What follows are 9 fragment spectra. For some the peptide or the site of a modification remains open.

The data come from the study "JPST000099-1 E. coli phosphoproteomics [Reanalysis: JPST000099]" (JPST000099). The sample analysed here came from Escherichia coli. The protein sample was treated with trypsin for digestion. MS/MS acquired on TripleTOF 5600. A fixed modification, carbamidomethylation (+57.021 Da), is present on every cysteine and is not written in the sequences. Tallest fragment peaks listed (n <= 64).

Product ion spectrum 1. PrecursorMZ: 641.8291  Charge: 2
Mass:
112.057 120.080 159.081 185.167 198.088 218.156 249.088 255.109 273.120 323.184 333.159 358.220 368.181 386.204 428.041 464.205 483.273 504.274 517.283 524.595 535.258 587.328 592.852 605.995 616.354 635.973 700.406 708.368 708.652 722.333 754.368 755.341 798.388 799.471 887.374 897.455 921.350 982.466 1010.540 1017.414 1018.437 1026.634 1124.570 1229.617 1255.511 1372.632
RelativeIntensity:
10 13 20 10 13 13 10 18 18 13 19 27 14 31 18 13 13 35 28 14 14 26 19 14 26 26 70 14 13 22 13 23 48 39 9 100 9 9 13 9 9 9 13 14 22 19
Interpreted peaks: 504.274 [y6], 798.388 [y8 +LT(ph)], 897.455 [y9 +V], 1010.540 [y10 +I], 1124.570 [y12 +GG], 273.120 [b4], 386.204 [b5 +I], 700.406 [y8-H3PO4], 799.471 [y9-H3PO4], 198.088 [b3-H2O], 255.109 [b4-H2O]
Candidates: {"SAGGIVLT(ph)GSAAAK": 0.75, "SAGGIVLTGS(ph)AAAK": 0.10}
The fragments leave the site open.
Taxon: Escherichia coli; Precursor neutral mass: 1281.644 Da

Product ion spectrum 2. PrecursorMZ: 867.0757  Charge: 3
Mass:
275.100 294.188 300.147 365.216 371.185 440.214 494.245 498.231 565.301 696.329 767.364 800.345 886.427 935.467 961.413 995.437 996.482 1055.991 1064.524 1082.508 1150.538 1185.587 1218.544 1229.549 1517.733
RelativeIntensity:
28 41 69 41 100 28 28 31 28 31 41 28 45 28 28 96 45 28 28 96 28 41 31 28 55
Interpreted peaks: 365.216 [y3 +AFK], 565.301 [y5 +AE], 696.329 [y6 +M], 767.364 [y7 +A], 498.231 [y9++ +NN], 1082.508 [y10 +S], 1229.549 [y11 +F], 1150.538 [y21++], 1185.587 [b11], 1517.733 [b14 +ANF], 1055.991 [y19-NH3++], 1218.544 [b23-NH3++]
Candidates: {"DAIATVNKQEDANFSNNAMAEAFK": 0.90}
PTMs: none; Elemental formula: C110H171N31O40S; Taxon: Escherichia coli; Precursor neutral mass: 2598.205 Da

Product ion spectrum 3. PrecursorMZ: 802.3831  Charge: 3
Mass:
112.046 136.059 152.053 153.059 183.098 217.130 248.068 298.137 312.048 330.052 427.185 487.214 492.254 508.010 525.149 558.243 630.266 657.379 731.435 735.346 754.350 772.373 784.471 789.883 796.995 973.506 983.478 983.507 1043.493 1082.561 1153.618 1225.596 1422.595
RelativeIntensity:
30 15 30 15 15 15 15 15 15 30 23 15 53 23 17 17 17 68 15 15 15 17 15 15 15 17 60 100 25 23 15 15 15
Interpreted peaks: 657.379 [y6], 983.478 [y9 +PND], 492.254 [y9++], 1082.561 [y10 +V], 1153.618 [y11 +A], 525.149 [b4], 1422.595 [b13], 298.137 [b3-H3PO4], 427.185 [b4-H3PO4]
Candidates: {"S(ph)LDELQDGSQVAVPNDPTNLGR": 0.80, "SLDELQDGS(ph)QVAVPNDPTNLGR": 0.10}
The fragments leave the site open.
Taxon: Escherichia coli; Precursor neutral mass: 2404.127 Da

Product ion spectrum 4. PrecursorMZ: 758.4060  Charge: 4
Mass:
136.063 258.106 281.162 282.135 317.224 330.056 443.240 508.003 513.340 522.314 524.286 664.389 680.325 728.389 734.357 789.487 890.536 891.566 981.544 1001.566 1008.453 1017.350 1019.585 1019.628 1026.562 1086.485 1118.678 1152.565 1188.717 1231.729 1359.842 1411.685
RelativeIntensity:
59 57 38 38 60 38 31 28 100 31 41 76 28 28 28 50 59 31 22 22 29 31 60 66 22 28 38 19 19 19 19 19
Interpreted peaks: 513.340 [y5], 789.487 [y7 +YL], 890.536 [y8 +T], 1019.585 [y9 +E], 1231.729 [y11 +LV], 1001.566 [y9-H2O], 281.162 [b3-H2O], 524.286 [b6-H2O]
Candidates: {"QVAVSGWQENSGVSLEQLVETYLPVGLK": 0.60, "something else": 0.40}
Precursor neutral mass: 3029.595 Da

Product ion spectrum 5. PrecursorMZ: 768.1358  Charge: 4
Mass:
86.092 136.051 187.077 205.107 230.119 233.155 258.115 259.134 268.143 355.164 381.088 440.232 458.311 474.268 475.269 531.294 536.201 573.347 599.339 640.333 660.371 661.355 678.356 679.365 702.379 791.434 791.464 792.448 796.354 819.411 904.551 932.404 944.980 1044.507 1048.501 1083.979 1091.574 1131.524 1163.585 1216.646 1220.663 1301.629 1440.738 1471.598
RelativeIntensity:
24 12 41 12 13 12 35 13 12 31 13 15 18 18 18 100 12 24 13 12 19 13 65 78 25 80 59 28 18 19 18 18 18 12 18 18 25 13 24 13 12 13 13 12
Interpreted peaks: 474.268 [y4], 531.294 [y5 +G], 678.356 [y6 +F], 791.434 [y7 +I], 1044.507 [y18++], 1163.585 [b13-NH3], 1131.524 [b22-NH3++], 355.164 [int. PQE]
Candidates: {"AGGKTQTAPVATPQELADY(ph)DAIIFGTPTR": 0.30, "AGGKTQT(ph)APVATPQELADYDAIIFGTPTR": 0.15, "AGGKT(ph)QTAPVATPQELADYDAIIFGTPTR": 0.10, "AGGKTQTAPVAT(ph)PQELADYDAIIFGTPTR": 0.10, "something else": 0.35}
The fragments leave the site open.
Precursor neutral mass: 3068.514 Da

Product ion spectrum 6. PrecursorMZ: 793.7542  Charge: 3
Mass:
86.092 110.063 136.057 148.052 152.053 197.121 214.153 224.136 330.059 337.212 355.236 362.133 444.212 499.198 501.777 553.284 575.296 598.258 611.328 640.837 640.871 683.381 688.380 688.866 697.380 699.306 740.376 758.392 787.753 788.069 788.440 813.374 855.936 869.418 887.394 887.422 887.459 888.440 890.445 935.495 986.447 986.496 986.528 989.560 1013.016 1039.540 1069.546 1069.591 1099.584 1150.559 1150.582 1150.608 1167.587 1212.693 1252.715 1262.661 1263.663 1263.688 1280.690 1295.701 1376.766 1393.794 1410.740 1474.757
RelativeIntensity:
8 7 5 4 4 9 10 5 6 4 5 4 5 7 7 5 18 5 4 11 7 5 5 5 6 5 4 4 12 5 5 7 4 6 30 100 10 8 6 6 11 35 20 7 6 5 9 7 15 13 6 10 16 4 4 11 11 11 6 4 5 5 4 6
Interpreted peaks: 887.422 [y7], 444.212 [y7++], 986.496 [y8 +V], 1099.584 [y9 +I], 855.936 [y14++], 1013.016 [y17++ +NTV], 1069.546 [y18++ +I], 355.236 [b3 +QLI], 1167.587 [b10], 1280.690 [b11 +L], 640.837 [b11++], 697.380 [b12++ +I], 869.418 [y7-H2O], 1295.701 [y11-CH4SO], 224.136 [b2-H2O], 788.440 [b7-H2O], 501.777 [b9-H2O++], 1150.559 [b10-NH3], 575.296 [b10-H2O++], 1262.661 [b11-H2O], 1263.663 [b11-NH3], 1376.766 [b12-NH3], 688.380 [b12-H2O++], 688.866 [b12-NH3++], 214.153 [a2], 787.753 [prec-H2O+++], 788.069 [prec-NH3+++], 499.198 [int. HVDM(ox)]
Candidates: {"QLINTVHVDM(ox)LIVPLRDEEE": 0.90}
PTMs: oxidation on M10; Elemental formula: C103H171N27O35S; Taxon: Escherichia coli; Precursor neutral mass: 2378.241 Da

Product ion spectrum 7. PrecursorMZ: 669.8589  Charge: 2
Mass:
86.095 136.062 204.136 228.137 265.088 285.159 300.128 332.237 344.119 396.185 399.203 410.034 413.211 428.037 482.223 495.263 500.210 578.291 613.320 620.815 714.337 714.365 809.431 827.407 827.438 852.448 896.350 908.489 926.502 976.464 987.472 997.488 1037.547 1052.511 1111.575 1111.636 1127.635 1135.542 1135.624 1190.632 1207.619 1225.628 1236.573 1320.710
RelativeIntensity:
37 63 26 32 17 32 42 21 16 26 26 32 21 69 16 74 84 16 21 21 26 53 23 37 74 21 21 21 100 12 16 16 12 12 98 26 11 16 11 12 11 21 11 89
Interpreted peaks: 413.211 [y3 +EHK], 1225.628 [y10], 613.320 [y10++], 714.337 [b6], 827.438 [b7 +I], 926.502 [b8 +V], 396.185 [y3-NH3], 495.263 [y4-NH3], 1207.619 [y10-H2O], 809.431 [b7-H2O], 908.489 [b8-H2O], 1037.547 [b9-H2O], 86.095 [L/I immonium]
Candidates: {"LDYPQPIVEHK": 0.75, "something else": 0.25}
Precursor neutral mass: 1337.703 Da

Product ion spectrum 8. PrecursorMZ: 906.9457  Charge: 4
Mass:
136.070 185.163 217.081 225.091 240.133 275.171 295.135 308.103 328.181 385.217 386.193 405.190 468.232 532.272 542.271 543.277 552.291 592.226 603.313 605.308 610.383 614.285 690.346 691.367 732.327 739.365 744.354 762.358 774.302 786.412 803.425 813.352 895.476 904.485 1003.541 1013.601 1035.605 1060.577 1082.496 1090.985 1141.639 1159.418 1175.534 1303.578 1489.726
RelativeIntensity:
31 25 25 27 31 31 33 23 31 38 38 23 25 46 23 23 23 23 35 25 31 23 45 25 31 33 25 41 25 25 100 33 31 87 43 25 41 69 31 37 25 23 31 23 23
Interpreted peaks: 275.171 [y2 +QK], 532.272 [y4 +EQ], 603.313 [y5 +A], 690.346 [y6 +S], 803.425 [y7 +I], 904.485 [y8 +T], 1003.541 [y9 +V], 1060.577 [y10 +G], 328.181 [b3 +VLD], 1090.985 [b20++], 786.412 [y7-NH3], 1141.639 [y11-H2O], 1175.534 [b22-NH3++], 185.163 [a2]
Candidates: {"VLDIGCGWGGLAHYMASNYDVSVVGVTISAEQQK": 0.90}
PTMs: only the fixed ones; Elemental formula: C159H246N42O51S2; Taxon: Escherichia coli; Precursor neutral mass: 3623.754 Da

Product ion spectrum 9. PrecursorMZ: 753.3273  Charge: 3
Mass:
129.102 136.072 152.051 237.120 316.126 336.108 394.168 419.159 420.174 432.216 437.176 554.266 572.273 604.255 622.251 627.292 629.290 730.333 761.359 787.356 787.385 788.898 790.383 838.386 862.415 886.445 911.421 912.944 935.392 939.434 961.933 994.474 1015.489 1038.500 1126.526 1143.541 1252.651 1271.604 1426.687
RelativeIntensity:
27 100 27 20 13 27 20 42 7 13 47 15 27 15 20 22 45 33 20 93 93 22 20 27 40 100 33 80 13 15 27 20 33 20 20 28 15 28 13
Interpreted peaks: 572.273 [y4], 629.290 [y5 +G], 730.333 [y6 +T], 787.356 [y7 +G], 886.445 [y8 +V], 1015.489 [y9 +E], 1143.541 [y10 +Q], 1271.604 [y11 +Q], 911.421 [y15++], 961.933 [y16++ +T], 437.176 [b4], 622.251 [b10++], 129.102 [y1-H2O], 554.266 [y4-H2O], 1126.526 [y10-NH3], 627.292 [y11-H2O++], 862.415 [y15-H3PO4++], 912.944 [y16-H3PO4++], 994.474 [y17-H3PO4++], 419.159 [b4-H2O]
Candidates: {"DGYTFVS(ph)HQQEVGTGYFDK": 0.98}
PTMs: phosphorylation on S7; Elemental formula: C98H137N24O36P; Taxon: Escherichia coli; Precursor neutral mass: 2256.960 Da